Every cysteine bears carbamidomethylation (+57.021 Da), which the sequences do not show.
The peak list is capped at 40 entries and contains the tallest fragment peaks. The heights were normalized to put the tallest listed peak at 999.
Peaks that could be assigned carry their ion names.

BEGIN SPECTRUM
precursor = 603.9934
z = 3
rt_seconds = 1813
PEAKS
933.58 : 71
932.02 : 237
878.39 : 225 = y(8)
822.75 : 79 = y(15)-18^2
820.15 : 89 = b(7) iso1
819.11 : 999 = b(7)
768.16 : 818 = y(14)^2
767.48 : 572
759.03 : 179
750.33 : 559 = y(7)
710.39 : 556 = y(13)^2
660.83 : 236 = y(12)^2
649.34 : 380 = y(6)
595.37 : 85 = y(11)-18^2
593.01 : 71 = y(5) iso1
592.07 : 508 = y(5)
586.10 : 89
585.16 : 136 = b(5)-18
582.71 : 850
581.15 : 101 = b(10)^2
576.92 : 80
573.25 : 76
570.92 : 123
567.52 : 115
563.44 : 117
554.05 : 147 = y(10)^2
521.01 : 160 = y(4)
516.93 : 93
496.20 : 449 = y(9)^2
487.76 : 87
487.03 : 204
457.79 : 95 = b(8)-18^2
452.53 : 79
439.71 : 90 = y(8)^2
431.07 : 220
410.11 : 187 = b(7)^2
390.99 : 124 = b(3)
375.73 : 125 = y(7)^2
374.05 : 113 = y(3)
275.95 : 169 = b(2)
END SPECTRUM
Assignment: M[Oxidation]KDVLTDIQTGAFAKR [confident, 99%]
Chemical formula: C78H132N22O25S
Calculated mass: 1808.9455 Da
Explained intensity: 67%
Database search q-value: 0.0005
Protein: Ketol-acid reductoisomerase (NADP(+)) (ilvC, A0A2T5IKW6)
Stretches of unproven order: M1-K2, L5-T6, A14-R16

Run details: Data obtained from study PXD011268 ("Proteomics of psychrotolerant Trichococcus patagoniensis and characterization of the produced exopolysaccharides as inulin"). The origin of the sample is Trichococcus patagoniensis. Conditions of this sample: strain: DSM 18806T; material: cells; treatment: growth at 0 °C; extract: French press lysate, in-gel tryptic digest; fraction: gel slice c. The proteins underwent trypsin digestion. Precursors were fragmented using CID; instrument: LTQ Orbitrap. MS2 resolution: low (0.5 m/z tolerance).